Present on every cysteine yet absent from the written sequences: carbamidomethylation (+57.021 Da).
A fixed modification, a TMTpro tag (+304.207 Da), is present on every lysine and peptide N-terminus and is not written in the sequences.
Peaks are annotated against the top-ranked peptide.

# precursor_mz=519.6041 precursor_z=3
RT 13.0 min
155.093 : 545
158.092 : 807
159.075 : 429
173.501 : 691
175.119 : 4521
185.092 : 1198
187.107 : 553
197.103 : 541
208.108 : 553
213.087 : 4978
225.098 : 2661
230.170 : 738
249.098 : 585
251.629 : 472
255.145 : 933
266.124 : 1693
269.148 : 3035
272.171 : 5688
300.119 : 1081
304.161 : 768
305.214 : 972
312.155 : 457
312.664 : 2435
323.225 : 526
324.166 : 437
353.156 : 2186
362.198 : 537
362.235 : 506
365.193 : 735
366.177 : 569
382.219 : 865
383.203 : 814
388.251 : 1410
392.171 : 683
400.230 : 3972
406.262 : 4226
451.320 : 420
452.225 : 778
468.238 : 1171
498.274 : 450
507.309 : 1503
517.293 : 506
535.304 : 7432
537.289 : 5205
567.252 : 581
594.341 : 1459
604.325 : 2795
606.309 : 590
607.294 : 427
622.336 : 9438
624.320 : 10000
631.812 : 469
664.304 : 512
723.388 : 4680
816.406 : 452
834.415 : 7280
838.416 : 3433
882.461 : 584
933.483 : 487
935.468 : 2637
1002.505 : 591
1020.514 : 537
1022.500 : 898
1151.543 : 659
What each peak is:
  175.119 y1
  272.171 y2
  400.230 y3
  537.289 y4
  269.148 y4^2
  624.320 y5
  312.664 y5^2
  723.388 y6
  362.198 y6^2
  838.416 y7
  935.468 y8
  468.238 y8^2
  1022.500 y9
  1151.543 y10
  406.262 b1
  535.304 b2
  622.336 b3
  834.415 b5
  933.483 b6
  1020.514 b7
  158.092 y1-NH3
  255.145 y2-NH3
  382.219 y3-H2O
  383.203 y3-NH3
  606.309 y5-H2O
  607.294 y5-NH3
  517.293 b2-H2O
  604.325 b3-H2O
  816.406 b5-H2O
  1002.505 b7-H2O
  507.309 a2
  594.341 a3
  185.092 int SP
  187.107 int VS
  197.103 int SH-CO
  213.087 int PD
  225.098 int SH
  266.124 int HQ
  300.119 int SPD
  312.155 int PDV
  324.166 int VSH
  353.156 int SHQ
  452.225 int VSHQ
  664.304 int PDVSHQ
  305.214 tag ion
Candidates, best first:
#1 TESPDVSHQPR, confident, 99%
Mods: only the fixed ones
Molecular formula: C59[13C]7H106N18[15N]2O23
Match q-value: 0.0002
Source protein: Family with sequence similarity 114, member A2 (Fam114a2, A0ABK0LAK6)
Protein positions: 487-497
Organism: Rattus norvegicus
Precursor neutral mass: 1555.790 Da

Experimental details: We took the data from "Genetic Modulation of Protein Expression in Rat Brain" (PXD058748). The sample was obtained from Rattus norvegicus. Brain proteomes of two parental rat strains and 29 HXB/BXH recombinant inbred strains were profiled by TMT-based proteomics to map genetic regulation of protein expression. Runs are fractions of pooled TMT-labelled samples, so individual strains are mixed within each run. The sample: material: whole brain. enzyme=trypsin. Acquisition details: instrument Orbitrap Fusion, fragmentation HCD.